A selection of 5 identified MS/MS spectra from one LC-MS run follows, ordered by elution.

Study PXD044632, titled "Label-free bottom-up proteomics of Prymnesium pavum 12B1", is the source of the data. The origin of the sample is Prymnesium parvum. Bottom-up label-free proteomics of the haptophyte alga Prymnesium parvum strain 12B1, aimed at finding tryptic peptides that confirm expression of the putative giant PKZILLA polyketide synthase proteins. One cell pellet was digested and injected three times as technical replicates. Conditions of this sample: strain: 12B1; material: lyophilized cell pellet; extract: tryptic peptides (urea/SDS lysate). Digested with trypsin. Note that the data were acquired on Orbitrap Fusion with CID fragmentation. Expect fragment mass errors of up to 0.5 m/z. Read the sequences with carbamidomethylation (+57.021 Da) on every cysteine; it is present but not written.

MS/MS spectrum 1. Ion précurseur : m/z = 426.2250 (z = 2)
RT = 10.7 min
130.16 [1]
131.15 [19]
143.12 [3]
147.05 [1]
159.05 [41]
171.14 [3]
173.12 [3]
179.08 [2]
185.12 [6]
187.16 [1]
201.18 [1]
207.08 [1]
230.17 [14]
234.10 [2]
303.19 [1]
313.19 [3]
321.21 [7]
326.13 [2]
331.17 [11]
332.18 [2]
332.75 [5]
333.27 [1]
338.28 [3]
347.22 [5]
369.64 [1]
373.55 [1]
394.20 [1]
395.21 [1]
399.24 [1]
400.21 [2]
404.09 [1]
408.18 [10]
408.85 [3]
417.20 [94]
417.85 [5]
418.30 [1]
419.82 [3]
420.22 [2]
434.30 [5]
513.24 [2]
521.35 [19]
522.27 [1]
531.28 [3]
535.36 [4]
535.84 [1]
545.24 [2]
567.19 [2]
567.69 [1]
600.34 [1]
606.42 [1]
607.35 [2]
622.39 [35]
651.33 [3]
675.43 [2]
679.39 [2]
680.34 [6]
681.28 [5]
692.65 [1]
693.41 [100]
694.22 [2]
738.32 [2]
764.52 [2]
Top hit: SAATSLSSK [0.99]
Mods: none
Formula: C34H62N10O15
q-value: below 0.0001
Explained peaks:
130.16 [1] "?"
131.15 [19] "a2"
143.12 [3] "?"
147.05 [1] "?"
159.05 [41] "b2"
171.14 [3] "?"
173.12 [3] "?"
179.08 [2] "?"
185.12 [6] "?"
187.16 [1] "?"
201.18 [1] "?"
207.08 [1] "?"
230.17 [14] "b3"
234.10 [2] "y2"
303.19 [1] "?"
313.19 [3] "b4-H2O"
321.21 [7] "y3"
326.13 [2] "?"
331.17 [11] "b4"
332.18 [2] "?"
332.75 [5] "?"
333.27 [1] "?"
338.28 [3] "?"
347.22 [5] "y7++"
369.64 [1] "?"
373.55 [1] "?"
394.20 [1] "?"
395.21 [1] "?"
399.24 [1] "?"
400.21 [2] "b5-H2O"
404.09 [1] "?"
408.18 [10] "?"
408.85 [3] "?"
417.20 [94] "precursor-H2O++"
417.85 [5] "?"
418.30 [1] "?"
419.82 [3] "?"
420.22 [2] "?"
434.30 [5] "y4"
513.24 [2] "b6-H2O"
521.35 [19] "y5"
522.27 [1] "y5 isotope"
531.28 [3] "b6"
535.36 [4] "?"
535.84 [1] "?"
545.24 [2] "?"
567.19 [2] "?"
567.69 [1] "?"
600.34 [1] "?"
606.42 [1] "?"
607.35 [2] "?"
622.39 [35] "y6"
651.33 [3] "?"
675.43 [2] "?"
679.39 [2] "?"
680.34 [6] "?"
681.28 [5] "?"
692.65 [1] "?"
693.41 [100] "y7"
694.22 [2] "y7 isotope"
738.32 [2] "?"
764.52 [2] "y8"

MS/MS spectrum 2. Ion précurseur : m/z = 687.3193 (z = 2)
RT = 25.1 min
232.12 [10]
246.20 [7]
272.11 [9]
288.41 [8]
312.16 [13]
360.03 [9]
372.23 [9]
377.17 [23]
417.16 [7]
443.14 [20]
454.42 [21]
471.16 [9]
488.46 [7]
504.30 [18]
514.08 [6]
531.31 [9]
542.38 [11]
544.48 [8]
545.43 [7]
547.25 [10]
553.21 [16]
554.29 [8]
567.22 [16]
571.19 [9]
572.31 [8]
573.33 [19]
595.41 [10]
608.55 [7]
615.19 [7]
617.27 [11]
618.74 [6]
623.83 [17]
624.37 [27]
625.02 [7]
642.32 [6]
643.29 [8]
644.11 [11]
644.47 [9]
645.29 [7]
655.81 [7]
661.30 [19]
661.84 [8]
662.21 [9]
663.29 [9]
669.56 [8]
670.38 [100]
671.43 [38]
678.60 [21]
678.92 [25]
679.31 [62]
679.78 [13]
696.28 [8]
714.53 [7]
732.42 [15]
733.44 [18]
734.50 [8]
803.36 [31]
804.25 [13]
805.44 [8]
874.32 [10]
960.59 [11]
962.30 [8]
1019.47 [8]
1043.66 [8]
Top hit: GALGGGSAAANGEEGR [0.90]
Mods: none
Formula: C53H88N20O23
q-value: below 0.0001
Explained peaks:
232.12 [10] "y2"
246.20 [7] "?"
272.11 [9] "?"
288.41 [8] "?"
312.16 [13] "?"
360.03 [9] "?"
372.23 [9] "?"
377.17 [23] "?"
417.16 [7] "?"
443.14 [20] "?"
454.42 [21] "?"
471.16 [9] "?"
488.46 [7] "?"
504.30 [18] "?"
514.08 [6] "?"
531.31 [9] "?"
542.38 [11] "?"
544.48 [8] "?"
545.43 [7] "?"
547.25 [10] "y5"
553.21 [16] "b8-H2O"
554.29 [8] "b8-H2O isotope"
567.22 [16] "?"
571.19 [9] "b8"
572.31 [8] "?"
573.33 [19] "?"
595.41 [10] "?"
608.55 [7] "?"
615.19 [7] "?"
617.27 [11] "?"
618.74 [6] "?"
623.83 [17] "?"
624.37 [27] "b9-H2O"
625.02 [7] "?"
642.32 [6] "b9"
643.29 [8] "y6-H2O"
644.11 [11] "?"
644.47 [9] "?"
645.29 [7] "?"
655.81 [7] "?"
661.30 [19] "y6"
661.84 [8] "?"
662.21 [9] "?"
663.29 [9] "?"
669.56 [8] "?"
670.38 [100] "?"
671.43 [38] "?"
678.60 [21] "precursor-H2O++"
678.92 [25] "?"
679.31 [62] "precursor-NH3++"
679.78 [13] "?"
696.28 [8] "?"
714.53 [7] "?"
732.42 [15] "y7"
733.44 [18] "?"
734.50 [8] "?"
803.36 [31] "y8"
804.25 [13] "y8 isotope"
805.44 [8] "?"
874.32 [10] "y9"
960.59 [11] "?"
962.30 [8] "?"
1019.47 [8] "?"
1043.66 [8] "?"

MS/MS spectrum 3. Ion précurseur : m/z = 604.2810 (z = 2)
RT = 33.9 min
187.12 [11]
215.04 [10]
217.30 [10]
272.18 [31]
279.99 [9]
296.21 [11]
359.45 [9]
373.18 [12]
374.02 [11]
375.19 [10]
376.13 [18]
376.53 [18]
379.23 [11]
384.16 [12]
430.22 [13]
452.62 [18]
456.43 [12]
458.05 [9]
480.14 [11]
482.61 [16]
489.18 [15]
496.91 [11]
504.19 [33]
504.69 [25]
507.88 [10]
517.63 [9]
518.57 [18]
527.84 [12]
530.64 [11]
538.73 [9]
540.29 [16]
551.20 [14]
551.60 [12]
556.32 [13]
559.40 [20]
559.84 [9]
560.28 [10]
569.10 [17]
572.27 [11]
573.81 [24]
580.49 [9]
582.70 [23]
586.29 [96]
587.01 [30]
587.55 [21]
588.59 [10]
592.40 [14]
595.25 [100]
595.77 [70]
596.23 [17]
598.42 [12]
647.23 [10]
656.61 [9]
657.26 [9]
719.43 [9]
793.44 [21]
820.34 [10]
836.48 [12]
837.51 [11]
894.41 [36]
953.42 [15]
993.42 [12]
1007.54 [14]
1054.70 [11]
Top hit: VTLM[Oxidation]DDSGTPR [0.99]
Mods: oxidation on M4
Formula: C48H82N14O20S
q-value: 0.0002
Explained peaks:
187.12 [11] "?"
215.04 [10] "?"
217.30 [10] "?"
272.18 [31] "y2"
279.99 [9] "?"
296.21 [11] "b3-H2O"
359.45 [9] "?"
373.18 [12] "y3"
374.02 [11] "?"
375.19 [10] "?"
376.13 [18] "?"
376.53 [18] "?"
379.23 [11] "?"
384.16 [12] "?"
430.22 [13] "y4"
452.62 [18] "?"
456.43 [12] "?"
458.05 [9] "?"
480.14 [11] "?"
482.61 [16] "?"
489.18 [15] "?"
496.91 [11] "?"
504.19 [33] "y9++"
504.69 [25] "?"
507.88 [10] "?"
517.63 [9] "?"
518.57 [18] "?"
527.84 [12] "?"
530.64 [11] "?"
538.73 [9] "?"
540.29 [16] "?"
551.20 [14] "?"
551.60 [12] "?"
556.32 [13] "?"
559.40 [20] "?"
559.84 [9] "?"
560.28 [10] "?"
569.10 [17] "?"
572.27 [11] "?"
573.81 [24] "?"
580.49 [9] "?"
582.70 [23] "?"
586.29 [96] "?"
587.01 [30] "?"
587.55 [21] "?"
588.59 [10] "?"
592.40 [14] "?"
595.25 [100] "precursor-H2O++"
595.77 [70] "?"
596.23 [17] "?"
598.42 [12] "?"
647.23 [10] "?"
656.61 [9] "?"
657.26 [9] "?"
719.43 [9] "?"
793.44 [21] "?"
820.34 [10] "?"
836.48 [12] "?"
837.51 [11] "?"
894.41 [36] "y8"
953.42 [15] "?"
993.42 [12] "?"
1007.54 [14] "y9"
1054.70 [11] "?"

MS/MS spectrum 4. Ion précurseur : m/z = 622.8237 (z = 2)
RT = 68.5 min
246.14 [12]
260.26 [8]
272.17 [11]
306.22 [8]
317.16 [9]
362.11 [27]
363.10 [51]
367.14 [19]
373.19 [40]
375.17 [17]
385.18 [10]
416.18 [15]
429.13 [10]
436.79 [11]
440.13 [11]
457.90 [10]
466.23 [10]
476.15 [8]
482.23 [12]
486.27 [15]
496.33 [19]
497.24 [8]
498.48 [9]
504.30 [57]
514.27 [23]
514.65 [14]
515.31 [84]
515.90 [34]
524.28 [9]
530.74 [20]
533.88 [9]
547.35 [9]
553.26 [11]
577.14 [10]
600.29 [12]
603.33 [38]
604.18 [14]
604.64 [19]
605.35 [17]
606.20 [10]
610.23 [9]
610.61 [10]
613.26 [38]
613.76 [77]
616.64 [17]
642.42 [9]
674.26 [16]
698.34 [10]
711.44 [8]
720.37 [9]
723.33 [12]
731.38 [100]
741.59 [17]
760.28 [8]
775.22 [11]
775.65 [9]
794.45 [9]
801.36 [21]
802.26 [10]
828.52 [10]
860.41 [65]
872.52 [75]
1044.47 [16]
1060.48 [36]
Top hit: LASLEGAVEEAR [0.99]
Mods: none
Formula: C52H89N15O20
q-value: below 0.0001
Explained peaks:
246.14 [12] "y2"
260.26 [8] "?"
272.17 [11] "b3"
306.22 [8] "?"
317.16 [9] "?"
362.11 [27] "?"
363.10 [51] "?"
367.14 [19] "b4-H2O"
373.19 [40] "?"
375.17 [17] "y3"
385.18 [10] "b4"
416.18 [15] "?"
429.13 [10] "?"
436.79 [11] "?"
440.13 [11] "?"
457.90 [10] "?"
466.23 [10] "?"
476.15 [8] "?"
482.23 [12] "?"
486.27 [15] "a5 or y4-H2O"
496.33 [19] "b5-H2O"
497.24 [8] "b5-H2O isotope"
498.48 [9] "?"
504.30 [57] "y4"
514.27 [23] "b5"
514.65 [14] "?"
515.31 [84] "?"
515.90 [34] "?"
524.28 [9] "?"
530.74 [20] "y10++"
533.88 [9] "?"
547.35 [9] "?"
553.26 [11] "b6-H2O"
577.14 [10] "?"
600.29 [12] "?"
603.33 [38] "y5"
604.18 [14] "y5 isotope"
604.64 [19] "?"
605.35 [17] "?"
606.20 [10] "?"
610.23 [9] "?"
610.61 [10] "?"
613.26 [38] "?"
613.76 [77] "precursor-H2O++"
616.64 [17] "?"
642.42 [9] "b7"
674.26 [16] "y6"
698.34 [10] "?"
711.44 [8] "?"
720.37 [9] "?"
723.33 [12] "b8-H2O"
731.38 [100] "y7"
741.59 [17] "?"
760.28 [8] "?"
775.22 [11] "?"
775.65 [9] "?"
794.45 [9] "?"
801.36 [21] "?"
802.26 [10] "?"
828.52 [10] "?"
860.41 [65] "y8"
872.52 [75] "?"
1044.47 [16] "?"
1060.48 [36] "y10"

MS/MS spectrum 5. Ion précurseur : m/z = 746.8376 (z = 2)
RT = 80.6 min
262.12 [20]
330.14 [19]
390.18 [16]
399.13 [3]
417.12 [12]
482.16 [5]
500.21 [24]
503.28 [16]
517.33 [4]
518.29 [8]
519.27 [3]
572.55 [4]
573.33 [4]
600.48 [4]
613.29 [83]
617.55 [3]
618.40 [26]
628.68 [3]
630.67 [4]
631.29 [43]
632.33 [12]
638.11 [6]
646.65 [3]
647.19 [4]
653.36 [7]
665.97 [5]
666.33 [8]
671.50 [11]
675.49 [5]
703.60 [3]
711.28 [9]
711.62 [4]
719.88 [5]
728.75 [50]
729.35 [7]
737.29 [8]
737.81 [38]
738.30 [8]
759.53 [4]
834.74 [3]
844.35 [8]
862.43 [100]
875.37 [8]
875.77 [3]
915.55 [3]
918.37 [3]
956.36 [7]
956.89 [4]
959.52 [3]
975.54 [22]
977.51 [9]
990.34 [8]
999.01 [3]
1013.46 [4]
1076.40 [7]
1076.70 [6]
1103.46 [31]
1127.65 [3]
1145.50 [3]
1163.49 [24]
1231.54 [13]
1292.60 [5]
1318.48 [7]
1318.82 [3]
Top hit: [Acetyl]-TDASTIDEDLQSR [0.99]
Mods: acetylation on the N-terminus
Formula: C59H97N17O28
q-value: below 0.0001
Explained peaks:
262.12 [20] "y2"
330.14 [19] "b3"
390.18 [16] "y3"
399.13 [3] "b4-H2O"
417.12 [12] "b4"
482.16 [5] "?"
500.21 [24] "b5-H2O"
503.28 [16] "y4"
517.33 [4] "?"
518.29 [8] "b5"
519.27 [3] "b5 isotope"
572.55 [4] "?"
573.33 [4] "?"
600.48 [4] "?"
613.29 [83] "b6-H2O"
617.55 [3] "?"
618.40 [26] "y5"
628.68 [3] "?"
630.67 [4] "?"
631.29 [43] "b6"
632.33 [12] "b6 isotope"
638.11 [6] "?"
646.65 [3] "?"
647.19 [4] "?"
653.36 [7] "?"
665.97 [5] "?"
666.33 [8] "y12-H2O++"
671.50 [11] "?"
675.49 [5] "y12++"
703.60 [3] "?"
711.28 [9] "?"
711.62 [4] "?"
719.88 [5] "?"
728.75 [50] "?"
729.35 [7] "y6-H2O"
737.29 [8] "?"
737.81 [38] "precursor-H2O++"
738.30 [8] "?"
759.53 [4] "?"
834.74 [3] "?"
844.35 [8] "y7-H2O"
862.43 [100] "y7"
875.37 [8] "b8"
875.77 [3] "?"
915.55 [3] "?"
918.37 [3] "?"
956.36 [7] "?"
956.89 [4] "?"
959.52 [3] "?"
975.54 [22] "y8"
977.51 [9] "?"
990.34 [8] "b9"
999.01 [3] "?"
1013.46 [4] "?"
1076.40 [7] "?"
1076.70 [6] "?"
1103.46 [31] "b10"
1127.65 [3] "?"
1145.50 [3] "y10-H2O"
1163.49 [24] "y10"
1231.54 [13] "b11"
1292.60 [5] "?"
1318.48 [7] "b12"
1318.82 [3] "?"